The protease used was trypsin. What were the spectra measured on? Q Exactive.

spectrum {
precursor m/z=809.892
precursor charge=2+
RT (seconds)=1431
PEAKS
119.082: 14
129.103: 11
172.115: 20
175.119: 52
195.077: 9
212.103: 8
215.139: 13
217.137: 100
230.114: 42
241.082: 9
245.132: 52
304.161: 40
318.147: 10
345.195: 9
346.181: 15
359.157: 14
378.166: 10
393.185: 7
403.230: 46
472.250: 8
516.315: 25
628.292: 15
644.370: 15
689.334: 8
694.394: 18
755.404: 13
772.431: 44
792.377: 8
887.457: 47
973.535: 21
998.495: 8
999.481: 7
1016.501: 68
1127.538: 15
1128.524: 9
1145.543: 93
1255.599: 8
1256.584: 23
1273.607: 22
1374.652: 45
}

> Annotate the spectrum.
175.119: y(1)
212.103: TQ-H2O internal
215.139: LT internal
217.137: a(2)
230.114: TQ internal
245.132: b(2)
304.161: y(2)
346.181: b(3)
359.157: TQE internal
403.230: y(3)
516.315: y(4)
644.370: y(5)
755.404: y(6)-NH3
772.431: y(6)
887.457: y(7)
998.495: y(8)-H2O
999.481: y(8)-NH3
1016.501: y(8)
1127.538: y(9)-H2O
1128.524: y(9)-NH3
1145.543: y(9)
1255.599: y(10)-H2O
1256.584: y(10)-NH3
1273.607: y(10)
1374.652: y(11)

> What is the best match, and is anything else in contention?
MLTQEEDQQLVER, almost certain

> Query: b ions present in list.
b2 and b3.

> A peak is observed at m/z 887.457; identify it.
At m/z 887.457 the ion is y(7), which denotes the last 7 residues (DQQLVER), charge 1+.